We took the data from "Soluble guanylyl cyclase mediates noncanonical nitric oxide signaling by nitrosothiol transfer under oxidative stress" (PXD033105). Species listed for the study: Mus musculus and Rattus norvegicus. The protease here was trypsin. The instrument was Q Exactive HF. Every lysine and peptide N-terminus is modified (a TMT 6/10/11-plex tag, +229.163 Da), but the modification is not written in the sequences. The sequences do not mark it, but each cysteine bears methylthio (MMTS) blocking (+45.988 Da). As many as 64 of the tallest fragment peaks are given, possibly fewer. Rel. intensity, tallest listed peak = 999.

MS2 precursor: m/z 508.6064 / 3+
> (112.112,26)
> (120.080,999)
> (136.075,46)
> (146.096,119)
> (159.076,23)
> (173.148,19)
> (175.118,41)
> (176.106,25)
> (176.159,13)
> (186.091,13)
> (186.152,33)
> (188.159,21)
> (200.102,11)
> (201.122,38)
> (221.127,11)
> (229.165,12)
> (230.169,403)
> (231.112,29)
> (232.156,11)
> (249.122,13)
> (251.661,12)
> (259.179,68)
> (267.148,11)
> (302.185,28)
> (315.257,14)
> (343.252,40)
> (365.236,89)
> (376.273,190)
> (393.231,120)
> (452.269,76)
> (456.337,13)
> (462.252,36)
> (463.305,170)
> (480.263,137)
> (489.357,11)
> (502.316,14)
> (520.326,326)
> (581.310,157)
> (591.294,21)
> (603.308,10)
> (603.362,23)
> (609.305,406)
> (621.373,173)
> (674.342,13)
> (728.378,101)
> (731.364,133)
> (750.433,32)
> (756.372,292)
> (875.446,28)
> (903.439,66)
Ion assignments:
F immonium: 120.08
b3: 609.31
intact tag: 230.17
y3: 520.33
b4: 756.37
y1: 376.27
y4: 621.37
y2: 463.31
a3: 581.31
b2: 480.26
b1: 393.23
a4: 728.38
a1: 365.24
a2: 452.27
b5: 903.44
Y immonium: 136.08
b2-H2O: 462.25
y5-H2O: 750.43
internal FT-H2O: 231.11
a5: 875.45
y4-H2O^2+: 302.19
internal TG: 159.08
y4-H2O: 603.36
b3-H2O: 591.29
y3-H2O: 502.32
internal FT: 249.12
y3-H2O^2+: 251.66
y2^2+: 232.16
internal FT-CO: 221.13
Best candidate: YSEFFTGSK
Reliability: 0.99
Chemical formula: C66[13C]8H108N12[15N]2O20 | Precursor mass error: -6.5 ppm | Explained intensity: 85% | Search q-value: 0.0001 | Neutral mass: 1522.797 Da